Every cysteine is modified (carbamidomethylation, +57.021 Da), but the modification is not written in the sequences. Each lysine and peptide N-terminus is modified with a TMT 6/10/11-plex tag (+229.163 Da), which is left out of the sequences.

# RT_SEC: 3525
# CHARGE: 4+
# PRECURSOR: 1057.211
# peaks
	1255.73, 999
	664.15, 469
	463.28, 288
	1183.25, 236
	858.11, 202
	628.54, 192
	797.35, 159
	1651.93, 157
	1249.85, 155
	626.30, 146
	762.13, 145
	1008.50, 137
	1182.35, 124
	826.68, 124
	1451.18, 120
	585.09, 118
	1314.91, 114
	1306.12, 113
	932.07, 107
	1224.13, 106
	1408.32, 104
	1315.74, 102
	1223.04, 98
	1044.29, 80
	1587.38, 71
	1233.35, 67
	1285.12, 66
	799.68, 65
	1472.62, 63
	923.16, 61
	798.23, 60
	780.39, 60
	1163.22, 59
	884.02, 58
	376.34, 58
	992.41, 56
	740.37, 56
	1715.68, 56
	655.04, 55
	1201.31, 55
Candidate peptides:
1) REPGGWGAGASAPVEDDS[Phospho]DAETYGEENDEQGNYSK - 0.65
2) REPGGWGAGASAPVEDDSDAET[Phospho]YGEENDEQGNYSK - 0.10
3) REPGGWGAGASAPVEDDSDAETY[Phospho]GEENDEQGNYSK - 0.10
Protein's organism: Homo sapiens
Neutral mass: 4224.815 Da
Peak assignments (best match): {"376.34": "y(1)", "463.28": "y(2)", "626.30": "y(3)", "740.37": "y(4)", "797.35": "y(5)", "799.68": "y(12)²⁺", "932.07": "y(14)²⁺", "1255.73": "b(11)", "628.54": "b(11)²⁺", "664.15": "b(12)²⁺", "762.13": "b(14)²⁺", "1651.93": "b(15)", "826.68": "b(15)²⁺", "884.02": "b(16)²⁺", "1182.35": "b(21)²⁺", "1233.35": "b(22)²⁺", "1314.91": "b(23)²⁺", "1715.68": "b(30)²⁺", "780.39": "y(5)-NH3", "1224.13": "b(22)-H2O²⁺", "585.09": "b(10)²⁺ or y(8)²⁺", "798.23": "y(5)+i"}

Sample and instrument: The sample was taken from Homo sapiens. The sample: strain: HEK293T; material: cells; extract: phosphopeptide enrichment (Fe-NTA); fraction: 3. Protease: trypsin. For these measurements the instrument was Orbitrap Fusion Lumos and fragmentation was done by CID. Low-resolution MS/MS; allow 0.5 m/z on fragment masses.